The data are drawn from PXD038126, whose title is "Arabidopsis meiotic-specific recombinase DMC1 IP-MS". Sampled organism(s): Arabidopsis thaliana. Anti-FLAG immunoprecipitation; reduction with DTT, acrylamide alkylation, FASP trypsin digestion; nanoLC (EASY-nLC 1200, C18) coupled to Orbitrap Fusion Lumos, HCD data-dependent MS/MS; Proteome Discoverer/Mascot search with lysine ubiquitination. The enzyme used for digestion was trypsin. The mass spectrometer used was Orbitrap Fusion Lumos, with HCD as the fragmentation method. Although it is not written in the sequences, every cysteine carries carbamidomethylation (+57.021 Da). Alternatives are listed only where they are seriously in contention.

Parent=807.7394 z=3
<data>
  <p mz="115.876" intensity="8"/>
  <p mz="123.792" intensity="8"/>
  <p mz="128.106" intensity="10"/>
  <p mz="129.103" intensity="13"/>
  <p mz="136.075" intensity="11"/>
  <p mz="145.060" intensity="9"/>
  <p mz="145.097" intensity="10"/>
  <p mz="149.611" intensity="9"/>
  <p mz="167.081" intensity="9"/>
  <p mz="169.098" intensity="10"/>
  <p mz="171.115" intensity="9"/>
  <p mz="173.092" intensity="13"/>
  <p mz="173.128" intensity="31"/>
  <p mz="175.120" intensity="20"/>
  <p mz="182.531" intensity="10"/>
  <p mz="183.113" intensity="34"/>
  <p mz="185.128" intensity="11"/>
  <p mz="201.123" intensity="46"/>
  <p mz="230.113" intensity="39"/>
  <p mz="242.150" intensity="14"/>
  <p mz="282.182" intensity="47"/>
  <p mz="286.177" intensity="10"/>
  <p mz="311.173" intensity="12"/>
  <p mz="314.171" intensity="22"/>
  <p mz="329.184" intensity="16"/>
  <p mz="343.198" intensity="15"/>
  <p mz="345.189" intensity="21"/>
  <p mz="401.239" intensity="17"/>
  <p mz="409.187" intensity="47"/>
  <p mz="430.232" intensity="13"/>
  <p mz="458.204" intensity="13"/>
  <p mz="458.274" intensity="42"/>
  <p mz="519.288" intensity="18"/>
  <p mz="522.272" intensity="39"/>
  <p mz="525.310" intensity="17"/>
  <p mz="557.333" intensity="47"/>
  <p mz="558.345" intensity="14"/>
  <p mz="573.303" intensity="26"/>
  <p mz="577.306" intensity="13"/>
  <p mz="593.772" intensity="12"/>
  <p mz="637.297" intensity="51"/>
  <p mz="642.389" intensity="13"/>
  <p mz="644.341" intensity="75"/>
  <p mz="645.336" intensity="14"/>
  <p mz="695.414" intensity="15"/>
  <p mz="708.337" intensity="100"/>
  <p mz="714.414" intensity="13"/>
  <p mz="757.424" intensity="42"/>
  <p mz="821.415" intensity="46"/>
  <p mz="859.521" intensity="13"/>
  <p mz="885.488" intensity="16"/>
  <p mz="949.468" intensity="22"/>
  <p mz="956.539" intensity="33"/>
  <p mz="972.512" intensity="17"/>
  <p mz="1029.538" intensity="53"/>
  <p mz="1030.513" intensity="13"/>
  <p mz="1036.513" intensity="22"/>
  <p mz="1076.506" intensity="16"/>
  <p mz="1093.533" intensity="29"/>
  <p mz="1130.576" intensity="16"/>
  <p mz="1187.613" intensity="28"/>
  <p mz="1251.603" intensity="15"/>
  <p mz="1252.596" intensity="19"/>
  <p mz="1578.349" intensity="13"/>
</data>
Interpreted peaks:
m/z 175.120: y1+
m/z 409.187: y3+
m/z 522.272: y4+
m/z 637.297: y5+
m/z 708.337: y6+
m/z 821.415: y7+
m/z 1036.513: y9+
m/z 1093.533: y10+
m/z 1251.603: y12+
m/z 201.123: b2+
m/z 401.239: b4+
m/z 642.389: b6+
m/z 345.189: y3-CH4SO+
m/z 458.274: y4-CH4SO+
m/z 573.303: y5-CH4SO+
m/z 644.341: y6-CH4SO+
m/z 757.424: y7-CH4SO+
m/z 972.512: y9-CH4SO+
m/z 1029.538: y10-CH4SO+
m/z 1076.506: y10-NH3+
m/z 1130.576: y11-CH4SO+
m/z 183.113: b2-H2O+
m/z 282.182: b3-H2O+
m/z 695.414: b7-H2O+
m/z 173.128: a2+
m/z 145.060: int. SG
m/z 185.128: int. LA
m/z 230.113: int. TQ
m/z 242.150: int. QL
m/z 311.173: int. VTQ-H2O
m/z 329.184: int. VTQ
m/z 343.198: int. TQL
m/z 430.232: int. TVTQ
m/z 1252.596: y12+ 13C
Ranked matches:
1) VTVTQLAASGNQGTGSQIADISM(+15.99)R (prob. 0.99)
Modified residues: oxidation on M23
Monoisotopic mass: 2420.1966 Da
Error: -0.1 ppm
Share of listed intensity explained: 69%
Cleavages seen: 12 of 23
Protein's organism: Arabidopsis thaliana